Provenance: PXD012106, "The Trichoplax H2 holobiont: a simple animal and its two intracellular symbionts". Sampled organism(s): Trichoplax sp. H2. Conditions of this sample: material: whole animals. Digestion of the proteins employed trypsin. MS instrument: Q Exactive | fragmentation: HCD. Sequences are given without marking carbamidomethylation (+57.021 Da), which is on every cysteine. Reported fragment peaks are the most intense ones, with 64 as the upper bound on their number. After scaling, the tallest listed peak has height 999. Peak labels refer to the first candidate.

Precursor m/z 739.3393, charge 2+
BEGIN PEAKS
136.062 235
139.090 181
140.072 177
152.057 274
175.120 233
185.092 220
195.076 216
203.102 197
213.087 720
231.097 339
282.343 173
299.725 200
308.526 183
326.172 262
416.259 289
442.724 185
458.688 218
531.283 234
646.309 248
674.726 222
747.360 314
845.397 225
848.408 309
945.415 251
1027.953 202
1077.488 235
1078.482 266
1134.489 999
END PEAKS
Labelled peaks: 1134.489 y10, 213.087 b2-H2O, 231.097 b2, 747.360 y6, 848.408 y7, 416.259 y3, 1078.482 y9 iso1, 326.172 b3-H2O, 945.415 y8-NH3, 646.309 y5, 1077.488 y9, 531.283 y4, 175.120 y1, 203.102 a2
Best candidate: ETLGDNTTDDQLR (confident)
Formula: C58H96N18O27
Precursor error: -3.5 ppm
Backbone bonds with an ion: 9 of 12
Protein: Citrate synthase (TRIADDRAFT_54073, B3RR13)
Position in protein: 334-346
Precursor neutral mass: 1476.664 Da